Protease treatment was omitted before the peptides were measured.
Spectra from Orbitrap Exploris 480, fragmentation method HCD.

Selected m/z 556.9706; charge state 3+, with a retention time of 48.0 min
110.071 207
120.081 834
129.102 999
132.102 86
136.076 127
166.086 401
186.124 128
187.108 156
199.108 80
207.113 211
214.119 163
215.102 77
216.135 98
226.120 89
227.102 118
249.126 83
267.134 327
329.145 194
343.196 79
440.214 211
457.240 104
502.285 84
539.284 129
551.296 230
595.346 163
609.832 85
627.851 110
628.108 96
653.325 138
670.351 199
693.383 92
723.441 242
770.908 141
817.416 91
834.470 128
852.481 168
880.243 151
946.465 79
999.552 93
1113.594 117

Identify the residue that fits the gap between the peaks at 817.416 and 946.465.
Subtraction gives 129.049, which matches the residue mass of glutamate (E) (129.043).

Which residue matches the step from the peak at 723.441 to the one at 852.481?
Here the gap is 129.040, a match for glutamate (E) with its residue mass of 129.043.

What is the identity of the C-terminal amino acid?
Residue: phenylalanine (F).

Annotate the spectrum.
m/z 166.086: y1+
m/z 267.134: y2+
m/z 595.346: y5+
m/z 723.441: y6+
m/z 852.481: y7+
m/z 999.552: y8+
m/z 1113.594: y9+
m/z 770.908: y13++
m/z 343.196: b3+
m/z 457.240: b4+
m/z 670.351: b6+
m/z 817.416: b7+
m/z 946.465: b8+
m/z 249.126: y2-H2O+
m/z 834.470: y7-H2O+
m/z 226.120: b2-H2O+
m/z 227.102: b2-NH3+
m/z 440.214: b4-NH3+
m/z 539.284: b5-NH3+
m/z 653.325: b6-NH3+
m/z 216.135: a2+
m/z 551.296: precursor-NH3+++
m/z 186.124: internal VN-CO
m/z 187.108: internal DV-CO
m/z 214.119: internal VN
m/z 215.102: internal DV
m/z 329.145: internal DVN
m/z 120.081: immonium F

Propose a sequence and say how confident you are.
KDVNVNFEKSKLTF (prob. 99%)

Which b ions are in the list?
b3, b4, b6, b7 and b8.